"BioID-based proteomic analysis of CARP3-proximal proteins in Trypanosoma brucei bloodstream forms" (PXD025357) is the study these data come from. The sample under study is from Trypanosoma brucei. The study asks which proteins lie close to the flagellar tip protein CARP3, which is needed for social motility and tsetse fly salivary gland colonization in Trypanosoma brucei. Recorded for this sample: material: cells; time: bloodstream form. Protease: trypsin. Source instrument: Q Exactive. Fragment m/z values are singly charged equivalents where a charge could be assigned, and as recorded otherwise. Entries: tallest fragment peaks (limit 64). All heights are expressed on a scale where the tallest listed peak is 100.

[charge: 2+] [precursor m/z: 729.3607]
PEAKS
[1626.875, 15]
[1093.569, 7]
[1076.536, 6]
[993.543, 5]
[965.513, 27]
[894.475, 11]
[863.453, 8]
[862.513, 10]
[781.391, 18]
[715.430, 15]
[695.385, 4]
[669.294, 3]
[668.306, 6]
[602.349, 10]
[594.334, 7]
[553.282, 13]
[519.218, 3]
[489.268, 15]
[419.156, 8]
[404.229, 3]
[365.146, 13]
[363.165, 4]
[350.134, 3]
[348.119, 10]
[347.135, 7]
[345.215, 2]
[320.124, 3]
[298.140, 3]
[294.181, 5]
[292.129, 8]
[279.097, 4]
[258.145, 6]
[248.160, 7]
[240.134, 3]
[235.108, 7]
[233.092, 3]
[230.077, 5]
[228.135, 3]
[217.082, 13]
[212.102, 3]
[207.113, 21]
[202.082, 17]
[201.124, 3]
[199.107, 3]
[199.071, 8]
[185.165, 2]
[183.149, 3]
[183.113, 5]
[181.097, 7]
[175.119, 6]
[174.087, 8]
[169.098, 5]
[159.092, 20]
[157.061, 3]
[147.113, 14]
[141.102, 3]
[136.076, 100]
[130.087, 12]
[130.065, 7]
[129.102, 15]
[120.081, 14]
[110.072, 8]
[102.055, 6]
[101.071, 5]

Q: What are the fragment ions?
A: 101.071 is Q immonium; 120.081 is F immonium; 129.102 is y1-H2O; 130.087 is y1-NH3; 136.076 is Y immonium; 147.113 is y1; 174.087 is a2; 202.082 is b2; 292.129 is YQ internal; 294.181 is y2; 347.135 is b3-H2O; 348.119 is b3-NH3; 363.165 is YQA internal; 365.146 is b3; 553.282 is y5; 668.306 is y6; 781.391 is y7; 894.475 is y8; 965.513 is y9; 1076.536 is y10-NH3; 1093.569 is y10

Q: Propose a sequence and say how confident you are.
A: NSYQAIIDAGMFK (very strong)